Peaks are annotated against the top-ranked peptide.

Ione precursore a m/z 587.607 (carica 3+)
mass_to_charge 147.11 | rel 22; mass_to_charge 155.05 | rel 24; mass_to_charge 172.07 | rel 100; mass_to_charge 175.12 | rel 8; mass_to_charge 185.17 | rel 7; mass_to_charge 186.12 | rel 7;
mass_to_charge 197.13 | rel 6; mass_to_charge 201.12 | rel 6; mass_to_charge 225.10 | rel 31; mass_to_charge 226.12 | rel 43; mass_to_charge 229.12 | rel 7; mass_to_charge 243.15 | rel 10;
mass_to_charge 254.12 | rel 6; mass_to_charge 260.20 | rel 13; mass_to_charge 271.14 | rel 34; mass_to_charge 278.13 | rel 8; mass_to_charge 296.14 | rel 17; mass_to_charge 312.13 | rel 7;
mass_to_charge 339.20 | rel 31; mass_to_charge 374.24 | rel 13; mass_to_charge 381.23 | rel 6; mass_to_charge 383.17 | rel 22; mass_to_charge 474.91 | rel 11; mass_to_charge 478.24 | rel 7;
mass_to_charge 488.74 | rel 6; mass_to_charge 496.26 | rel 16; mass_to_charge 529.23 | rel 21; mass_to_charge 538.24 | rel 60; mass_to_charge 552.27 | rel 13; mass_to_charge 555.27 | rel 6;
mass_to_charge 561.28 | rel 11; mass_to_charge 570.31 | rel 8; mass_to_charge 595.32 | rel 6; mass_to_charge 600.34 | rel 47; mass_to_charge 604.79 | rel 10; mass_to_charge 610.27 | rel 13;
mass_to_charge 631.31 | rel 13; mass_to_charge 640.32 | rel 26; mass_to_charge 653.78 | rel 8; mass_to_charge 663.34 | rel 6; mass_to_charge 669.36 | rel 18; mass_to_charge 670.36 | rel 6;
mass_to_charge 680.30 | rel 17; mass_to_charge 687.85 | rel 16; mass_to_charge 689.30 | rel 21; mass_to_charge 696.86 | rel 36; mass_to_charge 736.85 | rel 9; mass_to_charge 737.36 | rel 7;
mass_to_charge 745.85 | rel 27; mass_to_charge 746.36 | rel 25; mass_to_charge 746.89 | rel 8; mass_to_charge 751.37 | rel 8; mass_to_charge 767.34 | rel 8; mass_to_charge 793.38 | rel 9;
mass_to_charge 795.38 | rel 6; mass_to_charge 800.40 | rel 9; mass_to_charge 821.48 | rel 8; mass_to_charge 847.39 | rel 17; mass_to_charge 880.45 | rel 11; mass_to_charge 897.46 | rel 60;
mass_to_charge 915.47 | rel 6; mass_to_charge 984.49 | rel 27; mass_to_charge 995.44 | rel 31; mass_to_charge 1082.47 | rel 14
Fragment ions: y1 at 147.11, b2-NH3 at 155.05, b2 at 172.07, int SH at 225.10, a3 at 243.15, b3-NH3 at 254.12, y2 at 260.20, b3 at 271.14, int ASH-H2O at 278.13, int ASH at 296.14, int SHS at 312.13, y3 at 374.24, int ASHS at 383.17, b10-H2O(2+) at 488.74, y10-H3PO4(2+) at 561.28, y5 at 600.34, y11-H3PO4(2+) at 604.79, y10(2+) at 610.27, y12-H3PO4(2+) at 640.32, y11(2+) at 653.78, y6-H3PO4 at 669.36, y12-H2O(2+) at 680.30, y12(2+) at 689.30, y13-H3PO4(2+) at 696.86, y13-H2O(2+) at 736.85, y13(2+) at 745.85, y6 at 767.34, y14(2+) at 795.38, y7-H3PO4 at 800.40, y8-H3PO4 at 897.46, y9-H3PO4 at 984.49, y8 at 995.44, y9 at 1082.47
Proposed peptides: {"GNVLASHSPMS(ph)PENIK": 0.99}
Monoisotopic mass: 1759.7964 Da
Intensity explained: 64%
Protein's organism: Mus musculus
Measured neutral mass: 1759.799 Da
Residues whose order the peaks leave open: G1-N2, P9-M10, P12-E13

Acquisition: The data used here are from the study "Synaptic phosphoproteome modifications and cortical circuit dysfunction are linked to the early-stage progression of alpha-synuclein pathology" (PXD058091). Organism(s): Mus musculus. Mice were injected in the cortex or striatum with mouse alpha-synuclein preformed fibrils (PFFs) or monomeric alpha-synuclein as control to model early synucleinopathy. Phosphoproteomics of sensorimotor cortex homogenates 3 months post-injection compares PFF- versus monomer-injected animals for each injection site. The sample: strain: C57; material: sensorimotor cortex homogenate; treatment: alpha-synuclein preformed fibrils; time: 3 months post-injection; extract: phosphopeptide enrichment (PolyMAC). Proteins were subjected to digestion with trypsin. MS/MS on Orbitrap Fusion Lumos, fragmentation by HCD.